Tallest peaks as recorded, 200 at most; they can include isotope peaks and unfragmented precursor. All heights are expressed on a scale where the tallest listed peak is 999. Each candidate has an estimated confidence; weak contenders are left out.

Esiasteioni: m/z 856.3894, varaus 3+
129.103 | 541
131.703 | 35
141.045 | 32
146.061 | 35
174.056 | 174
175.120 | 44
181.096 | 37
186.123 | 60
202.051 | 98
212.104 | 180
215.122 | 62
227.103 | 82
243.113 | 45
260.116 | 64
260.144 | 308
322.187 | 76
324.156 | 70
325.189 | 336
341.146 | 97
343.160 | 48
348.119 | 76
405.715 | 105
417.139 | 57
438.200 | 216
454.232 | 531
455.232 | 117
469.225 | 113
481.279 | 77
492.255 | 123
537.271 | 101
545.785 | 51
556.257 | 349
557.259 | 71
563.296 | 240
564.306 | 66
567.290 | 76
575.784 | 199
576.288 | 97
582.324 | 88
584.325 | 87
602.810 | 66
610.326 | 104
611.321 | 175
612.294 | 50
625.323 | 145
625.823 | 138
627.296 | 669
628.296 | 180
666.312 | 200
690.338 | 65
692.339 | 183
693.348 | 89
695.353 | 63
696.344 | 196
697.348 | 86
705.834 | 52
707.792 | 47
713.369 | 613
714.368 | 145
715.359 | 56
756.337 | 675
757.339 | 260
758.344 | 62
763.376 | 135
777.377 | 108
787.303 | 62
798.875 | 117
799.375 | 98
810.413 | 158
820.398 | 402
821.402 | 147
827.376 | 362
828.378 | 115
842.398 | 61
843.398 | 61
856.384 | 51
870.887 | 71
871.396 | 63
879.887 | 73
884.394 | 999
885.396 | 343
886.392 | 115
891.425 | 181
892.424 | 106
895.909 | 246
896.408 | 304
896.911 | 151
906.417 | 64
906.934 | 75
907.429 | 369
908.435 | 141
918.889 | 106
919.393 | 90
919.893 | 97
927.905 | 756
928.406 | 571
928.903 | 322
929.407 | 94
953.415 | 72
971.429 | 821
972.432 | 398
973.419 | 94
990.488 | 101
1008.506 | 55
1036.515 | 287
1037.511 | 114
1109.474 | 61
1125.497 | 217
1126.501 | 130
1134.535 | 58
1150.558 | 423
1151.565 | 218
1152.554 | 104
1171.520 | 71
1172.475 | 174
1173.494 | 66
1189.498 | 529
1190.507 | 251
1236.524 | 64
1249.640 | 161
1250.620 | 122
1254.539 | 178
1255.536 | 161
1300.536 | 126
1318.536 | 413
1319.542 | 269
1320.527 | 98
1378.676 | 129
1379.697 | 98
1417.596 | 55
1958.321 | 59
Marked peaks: 175.120 y1+ +R; 322.187 y2+ +F; 469.225 y3+ +M[Oxidation]; 556.257 y4+ +S; 627.296 y5+ +A; 756.337 y6+ +E; 827.376 y7+ +A; 884.394 y8+ +G; 971.429 y9+ +S; 1189.498 y10+ +W[Dioxidation]; 1318.536 y11+ +E; 1417.596 y12+ +V; 927.905 y16++; 260.144 b2+ +MK; 584.325 b5+ +PNI; 713.369 b6+ +E; 810.413 b7+ +P; 405.715 b7++; 1036.515 b9+ +PE; 1150.558 b10+ +N; 575.784 b10++; 1249.640 b11+ +V; 625.323 b11++; 1378.676 b12+ +E; 798.875 b13++ +W[Dioxidation]; 842.398 b14++ +S; 906.417 b16++ +GA; 492.255 y4-CH4SO+; 563.296 y5-CH4SO+; 692.339 y6-CH4SO+; 763.376 y7-CH4SO+; 820.398 y8-CH4SO+; 907.429 y9-CH4SO+; 953.415 y9-H2O+; 1125.497 y10-CH4SO+; 1172.475 y10-NH3+; 1254.539 y11-CH4SO+; 1300.536 y11-H2O+; 895.909 y16-CH4SO++; 918.889 y16-H2O++; 243.113 b2-NH3+; 567.290 b5-NH3+; 695.353 b6-H2O+; 696.344 b6-NH3+; 212.104 internal PN; 227.103 internal EP; 324.156 internal EPP; 325.189 internal PNI; 341.146 internal PEN; 343.160 internal ENV; 348.119 internal EW[Dioxidation]; 438.200 internal PPEN; 454.232 internal PNIE; 537.271 internal PPENV; 666.312 internal PPENVE; 455.232 internal PNIE M+1; 557.259 y4+ M+1; 576.288 b10++ M+1; 625.823 b11++ M+1; 628.296 y5+ M+1; 693.348 y6-CH4SO+ M+1; 697.348 b6-NH3+ M+1; 714.368 b6+ M+1; 757.339 y6+ M+1; 758.344 y6+ M+2; 799.375 b13++ M+1; 821.402 y8-CH4SO+ M+1; 828.378 y7+ M+1; 885.396 y8+ M+1; 886.392 y8+ M+2; 896.408 y16-CH4SO++ M+1; 896.911 y16-CH4SO++ M+2; 908.435 y9-CH4SO+ M+1; 919.393 y16-H2O++ M+1; 919.893 y16-H2O++ M+2; 928.406 y16++ M+1; 928.903 y16++ M+2; 929.407 y16++ M+3; 972.432 y9+ M+1; 1037.511 b9+ M+1; 1126.501 y10-CH4SO+ M+1; 1151.565 b10+ M+1; 1190.507 y10+ M+1; 1255.536 y11-CH4SO+ M+1; 1319.542 y11+ M+1
Sequences that fit:
1) MKPNIEPPENVEW[Dioxidation]SGAEASM[Oxidation]FR: fairly high, 90%
Modifications: dioxidation on W13 and oxidation on M20
Calculated monoisotopic mass: 2566.1468 Da
Intensity explained: 83%
Cleavages seen: 17 of 21
Source protein: Histone-lysine N-methyltransferase EZH2 (EZH2, Q15910)
Location: 420-441
Stretches of unproven order: M1-K2, P3-I5, P8-E9

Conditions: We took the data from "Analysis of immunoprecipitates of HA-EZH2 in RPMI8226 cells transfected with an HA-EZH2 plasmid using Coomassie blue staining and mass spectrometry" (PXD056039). This one is from Homo sapiens. Recorded for this sample: strain: RPMI8226; material: myeloma cell line immunoprecipitate; genotype: transfected with HA-EZH2 plasmid; treatment: anti-HA immunoprecipitation (bait HA-EZH2); extract: anti-HA immunoprecipitate, SDS-PAGE gel band, trypsin digest. Protease used: trypsin. Tandem mass spectra were obtained on LTQ Orbitrap by means of HCD fragmentation.